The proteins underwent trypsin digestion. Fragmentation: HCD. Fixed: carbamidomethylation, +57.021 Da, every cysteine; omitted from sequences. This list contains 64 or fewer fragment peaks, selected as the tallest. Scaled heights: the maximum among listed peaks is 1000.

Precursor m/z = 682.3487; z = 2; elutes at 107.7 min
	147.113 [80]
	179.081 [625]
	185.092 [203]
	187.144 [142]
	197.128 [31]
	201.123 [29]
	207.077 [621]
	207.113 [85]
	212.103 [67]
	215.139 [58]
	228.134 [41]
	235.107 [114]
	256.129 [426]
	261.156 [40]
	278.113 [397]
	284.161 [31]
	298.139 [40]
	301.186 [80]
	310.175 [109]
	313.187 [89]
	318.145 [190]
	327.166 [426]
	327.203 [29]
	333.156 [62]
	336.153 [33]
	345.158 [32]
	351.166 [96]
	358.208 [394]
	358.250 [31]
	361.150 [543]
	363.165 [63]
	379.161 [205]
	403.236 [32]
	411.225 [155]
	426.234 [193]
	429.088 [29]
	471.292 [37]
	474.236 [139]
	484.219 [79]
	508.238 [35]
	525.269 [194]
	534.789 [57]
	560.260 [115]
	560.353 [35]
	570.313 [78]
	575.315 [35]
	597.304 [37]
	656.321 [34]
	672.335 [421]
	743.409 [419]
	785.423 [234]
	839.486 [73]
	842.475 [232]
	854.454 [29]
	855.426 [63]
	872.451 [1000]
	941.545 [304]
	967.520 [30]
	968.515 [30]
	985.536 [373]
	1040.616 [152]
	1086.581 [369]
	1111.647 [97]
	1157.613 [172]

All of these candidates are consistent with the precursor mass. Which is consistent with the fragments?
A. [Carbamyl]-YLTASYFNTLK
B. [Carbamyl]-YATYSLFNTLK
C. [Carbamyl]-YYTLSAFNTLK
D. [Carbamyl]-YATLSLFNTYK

Option: D; peptide: [Carbamyl]-YATLSLFNTYK. Matching the b and y ions to the spectrum gives 5 for A, 7 for B, 3 for C and 13 for D.

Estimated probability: 0.99
Fragment assignments: y1 (147.113) | a1 (179.081) | internal-TL-CO (187.144) | internal-TL-H2O (197.128) | internal-LS (201.123) | b1 (207.077) | internal-TL (215.139) | b2 (278.113) | y2 (310.175) | internal-FNT-H2O (345.158) | a3 (351.166) | b3-H2O (361.150) | internal-FNT (363.165) | b3 (379.161) | y3 (411.225) | b4-H2O (474.236) | y4-NH3 (508.238) | y4 (525.269) | y9-H2O++ (534.789) | y10-H2O++ (570.313) | y5 (672.335) | y6 (785.423) | y7-NH3 (855.426) | y7 (872.451) | y8-H2O (967.520) | y8-NH3 (968.515) | y8 (985.536) | y9 (1086.581) | y10 (1157.613)